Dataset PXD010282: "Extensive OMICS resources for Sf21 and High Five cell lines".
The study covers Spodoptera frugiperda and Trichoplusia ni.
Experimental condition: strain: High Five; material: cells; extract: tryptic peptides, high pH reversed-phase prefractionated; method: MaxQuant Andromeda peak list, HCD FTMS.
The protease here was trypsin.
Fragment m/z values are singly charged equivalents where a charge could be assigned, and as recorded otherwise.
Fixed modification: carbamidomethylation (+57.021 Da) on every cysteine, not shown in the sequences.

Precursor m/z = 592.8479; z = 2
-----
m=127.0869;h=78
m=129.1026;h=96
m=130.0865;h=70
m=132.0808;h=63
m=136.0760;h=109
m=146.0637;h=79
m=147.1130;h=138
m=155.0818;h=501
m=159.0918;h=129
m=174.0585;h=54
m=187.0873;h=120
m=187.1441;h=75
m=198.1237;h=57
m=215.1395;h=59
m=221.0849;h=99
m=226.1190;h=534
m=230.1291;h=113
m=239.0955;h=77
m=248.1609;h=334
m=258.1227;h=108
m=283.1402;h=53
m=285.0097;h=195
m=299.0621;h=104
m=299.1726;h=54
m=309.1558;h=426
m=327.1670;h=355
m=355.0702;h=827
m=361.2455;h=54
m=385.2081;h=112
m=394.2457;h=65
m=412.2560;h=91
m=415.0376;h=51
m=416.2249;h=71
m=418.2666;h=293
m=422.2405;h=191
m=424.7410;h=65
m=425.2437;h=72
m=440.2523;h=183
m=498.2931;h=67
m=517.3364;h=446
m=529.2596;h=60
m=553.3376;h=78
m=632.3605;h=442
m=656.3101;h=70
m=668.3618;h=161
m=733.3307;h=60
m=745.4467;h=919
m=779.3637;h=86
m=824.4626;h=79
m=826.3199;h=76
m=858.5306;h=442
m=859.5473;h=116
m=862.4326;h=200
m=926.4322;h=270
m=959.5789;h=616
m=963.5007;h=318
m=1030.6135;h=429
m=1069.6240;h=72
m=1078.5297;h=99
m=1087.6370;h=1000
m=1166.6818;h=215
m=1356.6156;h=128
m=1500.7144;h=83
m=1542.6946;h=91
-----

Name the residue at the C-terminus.
That is lysine (K).

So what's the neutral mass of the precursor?
Applying (m/z − 1.00728) × 2 yields 1183.681 Da.

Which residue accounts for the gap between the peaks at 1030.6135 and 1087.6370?
The gap is 57.0235, which matches glycine (G), residue mass 57.0215.

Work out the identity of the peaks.
147.11 y1 +K | 248.16 y2 +T | 361.25 y3 +I | 418.27 y4 +G | 517.34 y5 +V | 632.36 y6 +D | 745.45 y7 +I | 858.53 y8 +I | 959.58 y9 +T | 1030.61 y10 +A | 1087.64 y11 +G | 155.08 b2 +PG | 226.12 b3 +A | 327.17 b4 +T | 440.25 b5 +I | 553.34 b6 +I | 668.36 b7 +D | 129.10 y1-H2O | 130.09 y1-NH3 | 1069.62 y11-H2O | 309.16 b4-H2O | 422.24 b5-H2O | 127.09 a2 | 198.12 a3 | 299.17 a4 | 412.26 a5 | 187.14 int TI-CO | 215.14 int TI | 385.21 int IDVG

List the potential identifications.
* PGATIIDVGITK (confident, 99%)

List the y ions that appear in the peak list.
y1, y2, y3, y4, y5, y6, y7, y8, y9, y10 and y11.

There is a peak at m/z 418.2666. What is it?
The peak at m/z 418.2666 belongs to y4, i.e. the last 4 residues (GITK), charge 1+.

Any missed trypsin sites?
Missed sites: 0.